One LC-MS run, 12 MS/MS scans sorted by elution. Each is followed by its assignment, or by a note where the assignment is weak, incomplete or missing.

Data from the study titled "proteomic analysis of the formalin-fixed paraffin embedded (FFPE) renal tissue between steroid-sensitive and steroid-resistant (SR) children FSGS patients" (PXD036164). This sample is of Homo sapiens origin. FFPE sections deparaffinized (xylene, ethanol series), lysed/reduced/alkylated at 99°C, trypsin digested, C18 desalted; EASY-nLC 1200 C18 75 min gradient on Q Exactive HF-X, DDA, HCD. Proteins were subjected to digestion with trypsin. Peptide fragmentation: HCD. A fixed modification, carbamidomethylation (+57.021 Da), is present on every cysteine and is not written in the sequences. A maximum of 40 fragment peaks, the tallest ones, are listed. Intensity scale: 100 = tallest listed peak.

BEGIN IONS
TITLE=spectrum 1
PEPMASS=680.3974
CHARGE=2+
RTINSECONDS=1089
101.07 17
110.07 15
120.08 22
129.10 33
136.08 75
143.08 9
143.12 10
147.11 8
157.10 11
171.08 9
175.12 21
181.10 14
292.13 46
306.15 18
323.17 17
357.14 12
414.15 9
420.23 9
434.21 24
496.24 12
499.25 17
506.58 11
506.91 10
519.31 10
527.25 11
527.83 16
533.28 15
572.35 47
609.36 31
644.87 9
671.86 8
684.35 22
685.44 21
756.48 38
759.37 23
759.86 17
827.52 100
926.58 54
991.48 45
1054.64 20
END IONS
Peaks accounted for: 175.12 y1 +R, 572.35 y5, 685.44 y6 +L, 756.48 y7 +A, 827.52 y8 +A, 926.58 y9 +V, 1054.64 y10 +Q, 527.83 y10^2, 609.36 y11^2 +Y, 644.87 y12^2 +A, 143.08 b2 +AA, 306.15 b3 +Y, 434.21 b4 +Q, 533.28 b5 +V, 519.31 y10-NH3^2, 292.13 internal YQ, 101.07 Imm-Q, 136.08 Imm-Y
Assignment: AAYQVAALPK[+28.0313]GSR [good]
Elemental formula: C61H102N18O17 | Explained intensity: 62% | Precursor neutral mass: 1358.780 Da

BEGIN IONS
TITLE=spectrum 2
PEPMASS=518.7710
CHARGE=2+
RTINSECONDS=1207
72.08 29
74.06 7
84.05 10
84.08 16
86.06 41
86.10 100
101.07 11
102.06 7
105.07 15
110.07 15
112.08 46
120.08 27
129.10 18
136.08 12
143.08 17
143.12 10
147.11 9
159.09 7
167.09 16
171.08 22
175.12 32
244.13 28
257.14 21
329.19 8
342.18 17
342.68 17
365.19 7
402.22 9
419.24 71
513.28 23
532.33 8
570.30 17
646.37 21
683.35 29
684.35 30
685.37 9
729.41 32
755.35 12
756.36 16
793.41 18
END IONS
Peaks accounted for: 175.12 y1 +R, 419.24 y3 +PF, 532.33 y4 +I, 646.37 y5 +N, 793.41 y6 +M[+15.9949], 244.13 b2 +SK[+27.9949], 402.22 y3-NH3, 729.41 y6-CH4SO, 86.10 Imm-L/I, 120.08 Imm-F
Assignment: SK[+27.9949]M[+15.9949]NIPFR [tentative]; [+27.9949]-SKM[+15.9949]NIPFR [tentative]
Precursor neutral mass: 1035.527 Da

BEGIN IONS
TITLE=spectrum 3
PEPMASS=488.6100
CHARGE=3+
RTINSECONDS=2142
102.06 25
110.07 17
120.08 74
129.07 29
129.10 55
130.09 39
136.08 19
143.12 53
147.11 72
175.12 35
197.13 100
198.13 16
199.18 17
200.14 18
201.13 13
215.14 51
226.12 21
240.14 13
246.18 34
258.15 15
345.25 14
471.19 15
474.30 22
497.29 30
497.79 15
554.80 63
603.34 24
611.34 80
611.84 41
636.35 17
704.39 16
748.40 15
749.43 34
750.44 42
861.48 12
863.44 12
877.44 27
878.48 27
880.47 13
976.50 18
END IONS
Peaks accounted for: 147.11 y1 +K, 246.18 y2 +V, 345.25 y3 +V, 474.30 y4 +E, 603.34 y5 +E, 704.39 y6 +T, 497.29 y8^2 +K[+14.0157]F, 554.80 y9^2 +D, 611.34 y10^2 +L, 861.48 b7, 129.10 y1-H2O, 130.09 y1-NH3, 102.06 a1, 215.14 a2, 258.15 internal DK[+14.0157], 120.08 Imm-F
Assignment: EILDK[+14.0157]FTEEVVK [good]
Elemental formula: C67H110N14O22 | Explained intensity: 50% | Precursor neutral mass: 1462.808 Da

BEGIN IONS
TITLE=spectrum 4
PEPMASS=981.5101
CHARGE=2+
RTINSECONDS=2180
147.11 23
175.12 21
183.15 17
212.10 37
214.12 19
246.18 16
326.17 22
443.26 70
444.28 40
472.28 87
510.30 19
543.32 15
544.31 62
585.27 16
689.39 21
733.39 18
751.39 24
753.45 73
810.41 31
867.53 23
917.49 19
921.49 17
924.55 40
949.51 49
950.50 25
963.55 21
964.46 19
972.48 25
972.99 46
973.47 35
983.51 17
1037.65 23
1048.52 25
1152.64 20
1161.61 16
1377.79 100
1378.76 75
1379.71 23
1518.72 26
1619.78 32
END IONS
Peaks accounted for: 147.11 y1 +K, 246.18 y2 +V, 444.28 y4 +PT, 733.39 b7, 1048.52 b9 +WE, 1161.61 b10 +I, 1518.72 b13 +ENN, 972.48 parent-H2O^2, 972.99 parent-NH3^2
Assignment: K[+14.0157]GFSEGLWEIENNPTVK [speculative]; KGFSE[+14.0157]GLWEIENNPTVK [speculative]
Precursor neutral mass: 1961.006 Da

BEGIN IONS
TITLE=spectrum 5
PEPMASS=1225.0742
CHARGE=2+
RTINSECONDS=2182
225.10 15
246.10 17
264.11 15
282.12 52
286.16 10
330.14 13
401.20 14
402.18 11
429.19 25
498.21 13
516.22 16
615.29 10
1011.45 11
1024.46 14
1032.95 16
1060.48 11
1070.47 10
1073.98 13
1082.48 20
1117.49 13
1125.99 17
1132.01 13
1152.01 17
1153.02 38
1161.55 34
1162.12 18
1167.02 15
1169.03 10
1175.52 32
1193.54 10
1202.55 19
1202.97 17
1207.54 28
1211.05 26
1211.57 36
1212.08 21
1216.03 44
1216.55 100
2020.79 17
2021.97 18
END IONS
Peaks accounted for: none
Assignment: unassigned
Precursor neutral mass: 2448.134 Da

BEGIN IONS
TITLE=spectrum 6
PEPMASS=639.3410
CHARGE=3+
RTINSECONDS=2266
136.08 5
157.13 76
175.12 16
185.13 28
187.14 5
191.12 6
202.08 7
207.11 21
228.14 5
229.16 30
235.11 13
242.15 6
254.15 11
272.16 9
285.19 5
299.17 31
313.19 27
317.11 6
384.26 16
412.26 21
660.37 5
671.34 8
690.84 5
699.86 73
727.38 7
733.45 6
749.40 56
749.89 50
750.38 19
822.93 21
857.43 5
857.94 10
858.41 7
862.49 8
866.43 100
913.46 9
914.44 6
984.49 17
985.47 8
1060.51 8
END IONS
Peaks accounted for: 175.12 y1 +R, 727.38 y5, 913.46 y7 +GE, 984.49 y8 +A, 671.34 y11^2 +SNK[+28.0313], 699.86 y12^2 +G, 749.40 y13^2 +V, 822.93 y14^2 +F, 866.43 y15^2 +S, 185.13 b2 +AI, 272.16 b3 +S, 690.84 y12-H2O^2, 857.43 y15-H2O^2, 857.94 y15-NH3^2, 254.15 b3-H2O, 157.13 a2, 202.08 internal SN, 207.11 internal SF-CO, 235.11 internal SF, 285.19 internal K[+28.0313]AG, 136.08 Imm-Y
Assignment: AISFVGSNK[+28.0313]AGEYIFER [good]
Elemental formula: C88H134N22O26 | Explained intensity: 65% | Precursor neutral mass: 1915.001 Da

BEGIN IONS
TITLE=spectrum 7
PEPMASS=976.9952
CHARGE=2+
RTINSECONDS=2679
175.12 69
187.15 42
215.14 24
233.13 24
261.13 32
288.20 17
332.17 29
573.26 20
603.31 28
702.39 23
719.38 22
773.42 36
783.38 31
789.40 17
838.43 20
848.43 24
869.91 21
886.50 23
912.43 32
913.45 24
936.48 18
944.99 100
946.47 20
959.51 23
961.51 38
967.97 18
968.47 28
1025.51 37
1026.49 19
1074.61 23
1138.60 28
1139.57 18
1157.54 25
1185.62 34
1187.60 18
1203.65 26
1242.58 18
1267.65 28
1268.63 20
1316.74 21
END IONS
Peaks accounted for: 175.12 y1 +R, 783.38 y6, 912.43 y7 +E, 1025.51 y8 +I, 1138.60 y9 +I, 1267.65 y10 +E, 869.91 y14^2, 215.14 b2 +TL, 573.26 b5 +NDE, 848.43 y7-CH4SO, 961.51 y8-CH4SO, 1074.61 y9-CH4SO, 1203.65 y10-CH4SO, 1316.74 y11-CH4SO, 187.15 a2, 944.99 parent-CH4SO^2, 967.97 parent-H2O^2, 968.47 parent-NH3^2
Assignment: TLNDELEIIEGM[+15.9949]K[+14.0157]FDR [fair]; TLNDELEIIEGM[+15.9949]KFD[+14.0157]R [speculative]
Precursor neutral mass: 1951.976 Da

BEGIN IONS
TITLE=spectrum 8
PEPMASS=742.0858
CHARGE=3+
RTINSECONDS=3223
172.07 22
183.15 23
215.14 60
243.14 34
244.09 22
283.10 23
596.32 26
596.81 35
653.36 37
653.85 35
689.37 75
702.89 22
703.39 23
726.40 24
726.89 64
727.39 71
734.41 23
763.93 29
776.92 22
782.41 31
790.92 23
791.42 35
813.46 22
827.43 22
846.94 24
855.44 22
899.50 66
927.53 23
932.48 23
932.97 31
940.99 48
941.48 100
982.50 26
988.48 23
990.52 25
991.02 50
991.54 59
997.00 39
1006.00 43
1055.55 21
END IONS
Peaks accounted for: 763.93 y13^2, 813.46 y14^2 +V, 927.53 y16^2 +DL, 991.54 y18^2 +GA, 243.14 b2 +EI, 782.41 y7-H2O, 215.14 a2
Assignment: EIGADLVLQISK[+28.0313]ESPQEIAR [speculative]
Precursor neutral mass: 2223.236 Da

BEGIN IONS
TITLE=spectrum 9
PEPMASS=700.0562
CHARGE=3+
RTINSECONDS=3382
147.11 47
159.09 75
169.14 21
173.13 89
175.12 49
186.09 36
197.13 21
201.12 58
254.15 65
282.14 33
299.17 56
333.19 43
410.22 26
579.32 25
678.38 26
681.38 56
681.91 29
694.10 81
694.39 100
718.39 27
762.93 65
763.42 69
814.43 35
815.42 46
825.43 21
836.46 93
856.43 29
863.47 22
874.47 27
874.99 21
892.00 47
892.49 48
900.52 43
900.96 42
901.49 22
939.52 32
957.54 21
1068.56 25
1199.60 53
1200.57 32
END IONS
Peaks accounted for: 147.11 y1 +K, 333.19 y2 +W, 863.47 y7, 762.93 y12^2, 836.46 y13^2 +F, 186.09 b2 +QG, 299.17 b3 +I, 874.47 b15-H2O^2, 159.09 Imm-W
Assignment: QGIQFYTQLK[+28.0313]TITSQWK [fair]
Precursor neutral mass: 2097.147 Da

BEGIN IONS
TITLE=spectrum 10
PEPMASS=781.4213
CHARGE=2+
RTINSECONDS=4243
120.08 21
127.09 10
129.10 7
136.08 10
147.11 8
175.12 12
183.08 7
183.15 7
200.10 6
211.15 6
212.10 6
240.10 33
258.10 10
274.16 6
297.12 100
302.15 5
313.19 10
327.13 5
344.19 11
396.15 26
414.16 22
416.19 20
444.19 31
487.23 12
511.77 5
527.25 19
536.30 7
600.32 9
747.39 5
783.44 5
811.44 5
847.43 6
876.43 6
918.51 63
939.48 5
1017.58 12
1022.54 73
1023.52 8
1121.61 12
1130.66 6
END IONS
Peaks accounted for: 175.12 y1 +R, 918.51 y8, 1017.58 y9 +V, 1130.66 y10 +L, 240.10 b2-H2O, 327.13 b3-H2O, 414.16 b4-H2O, 527.25 b5-H2O, 120.08 Imm-F
Assignment: [+27.9949]-TQSSLVPALTDFVR [tentative]
Precursor neutral mass: 1560.828 Da

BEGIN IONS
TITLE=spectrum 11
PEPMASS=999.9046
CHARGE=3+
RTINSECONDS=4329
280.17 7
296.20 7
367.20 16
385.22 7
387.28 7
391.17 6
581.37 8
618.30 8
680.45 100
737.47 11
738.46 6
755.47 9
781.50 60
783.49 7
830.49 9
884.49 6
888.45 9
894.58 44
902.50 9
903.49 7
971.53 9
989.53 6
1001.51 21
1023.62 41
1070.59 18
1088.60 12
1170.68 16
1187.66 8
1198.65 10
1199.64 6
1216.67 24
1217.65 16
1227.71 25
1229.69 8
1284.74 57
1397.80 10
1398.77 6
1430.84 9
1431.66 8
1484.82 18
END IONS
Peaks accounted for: 387.28 y3 +VLR, 680.45 y6 +PPV, 781.50 y7 +T, 894.58 y8 +I, 1023.62 y9 +E, 1170.68 y10 +F, 1227.71 y11 +G, 1284.74 y12 +G, 1397.80 y13 +L, 755.47 b7, 902.50 b8 +M[+15.9949], 989.53 b9 +S, 1088.60 b10 +V, 1216.67 b11 +Q, 296.20 b3-H2O, 581.37 b6-H2O, 737.47 b7-H2O, 884.49 b8-H2O, 971.53 b9-H2O, 1070.59 b10-H2O, 1198.65 b11-H2O, 1199.64 b11-NH3, 391.17 internal K[+27.9949]M[+15.9949]S
Assignment: VTLATLK[+27.9949]M[+15.9949]SVQPTVSLGGFEITPPVVLR [good]
Elemental formula: C136H229N33O40S | Explained intensity: 75% | Precursor neutral mass: 2996.692 Da

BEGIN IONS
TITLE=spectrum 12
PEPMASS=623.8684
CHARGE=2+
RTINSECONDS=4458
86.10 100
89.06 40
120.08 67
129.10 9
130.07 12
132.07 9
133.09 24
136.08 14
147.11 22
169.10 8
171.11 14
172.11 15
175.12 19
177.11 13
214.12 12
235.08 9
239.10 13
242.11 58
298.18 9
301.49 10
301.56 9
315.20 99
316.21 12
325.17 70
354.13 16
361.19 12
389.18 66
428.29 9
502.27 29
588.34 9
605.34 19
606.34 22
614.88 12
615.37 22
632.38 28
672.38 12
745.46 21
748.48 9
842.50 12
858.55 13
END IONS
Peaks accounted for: 147.11 y1 +K, 315.20 y3 +PA, 428.29 y4 +I, 632.38 y6 +GF, 745.46 y7 +L, 858.55 y8 +L, 242.11 b2 +[+27.9949]-NV, 389.18 b3 +F, 502.27 b4 +L, 672.38 b6 +LG, 129.10 y1-H2O, 298.18 y3-NH3, 214.12 a2, 361.19 a3, 169.10 internal PA, 171.11 internal LG, 86.10 Imm-L/I, 120.08 Imm-F
Assignment: [+27.9949]-NVFLLGFIPAK [good]
Elemental formula: C62H95N13O14 | Explained intensity: 60% | Precursor neutral mass: 1245.722 Da